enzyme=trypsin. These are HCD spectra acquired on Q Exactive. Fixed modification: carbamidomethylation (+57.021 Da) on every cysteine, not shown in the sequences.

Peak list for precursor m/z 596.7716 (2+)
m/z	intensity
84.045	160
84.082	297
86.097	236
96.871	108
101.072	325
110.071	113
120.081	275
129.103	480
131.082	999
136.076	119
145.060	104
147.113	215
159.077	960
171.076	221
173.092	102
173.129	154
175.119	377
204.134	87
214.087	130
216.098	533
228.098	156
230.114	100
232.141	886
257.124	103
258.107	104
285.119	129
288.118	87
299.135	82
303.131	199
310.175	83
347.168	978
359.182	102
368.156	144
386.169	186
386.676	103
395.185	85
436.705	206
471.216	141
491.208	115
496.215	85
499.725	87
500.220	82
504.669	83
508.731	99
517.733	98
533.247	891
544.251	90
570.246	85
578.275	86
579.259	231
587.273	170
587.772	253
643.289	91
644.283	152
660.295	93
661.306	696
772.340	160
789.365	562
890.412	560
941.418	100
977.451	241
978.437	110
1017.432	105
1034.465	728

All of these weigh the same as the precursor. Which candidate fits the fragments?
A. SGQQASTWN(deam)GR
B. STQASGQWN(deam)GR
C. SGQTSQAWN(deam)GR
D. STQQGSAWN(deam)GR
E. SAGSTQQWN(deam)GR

E. The matched b and y ions number 6 for A, 6 for B, 6 for C, 5 for D and 15 for E.

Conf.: near certain
Peak labels:
84.045: imm Q-NH3
101.072: imm Q
131.082: a2
145.060: int. GS
159.077: b2
175.119: y1
216.098: b3
230.114: int. TQ
232.141: y2
257.124: int. QQ
285.119: b4-H2O
303.131: b4
347.168: y3
386.169: b5-H2O
386.676: y6-NH3++
395.185: y6++
436.705: y7-H2O++
508.731: y9-H2O++
517.733: y9++
533.247: y4
544.251: y10-H2O++
587.772: p-H2O++
644.283: y5-NH3
660.295: b7
661.306: y5
772.340: y6-NH3
789.365: y6
890.412: y7
977.451: y8
1017.432: y9-NH3
1034.465: y9